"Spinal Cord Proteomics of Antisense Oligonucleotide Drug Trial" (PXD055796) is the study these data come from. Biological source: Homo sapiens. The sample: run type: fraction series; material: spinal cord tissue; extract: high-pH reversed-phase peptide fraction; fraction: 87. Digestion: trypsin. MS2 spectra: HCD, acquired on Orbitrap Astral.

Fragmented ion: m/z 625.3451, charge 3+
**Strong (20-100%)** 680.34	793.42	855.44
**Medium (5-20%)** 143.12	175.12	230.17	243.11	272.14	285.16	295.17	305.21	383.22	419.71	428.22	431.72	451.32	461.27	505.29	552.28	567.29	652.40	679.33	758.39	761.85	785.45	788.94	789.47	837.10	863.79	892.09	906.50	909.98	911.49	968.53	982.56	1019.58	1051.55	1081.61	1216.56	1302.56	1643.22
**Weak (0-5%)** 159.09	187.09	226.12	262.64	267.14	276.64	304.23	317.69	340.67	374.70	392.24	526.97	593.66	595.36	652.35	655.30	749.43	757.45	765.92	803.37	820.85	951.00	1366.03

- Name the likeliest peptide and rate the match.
  [TMTpro]-SC[Carbamidomethyl]QIIIPQNQVNR - 99%

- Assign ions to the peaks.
  855.44: y_7, 680.34: b_3, 793.42: b_4, 968.53: y_8, 906.50: b_5, 1081.61: y_9, 567.29: internal PQNQV, 428.22: y_7^2, 175.12: y_1, 305.21: intact tag, 419.71: y_7-NH3^2, 243.11: internal QN, 1019.58: b_6, 272.14: y_2-NH3, 758.39: y_6, 552.28: b_2, 392.24: b_1, 652.35: a_3, 226.12: internal PQ

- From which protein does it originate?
  Rab GDP dissociation inhibitor alpha (GDI1, P31150), residues 316 to 328; the same sequence is also encoded elsewhere (other genes: 1).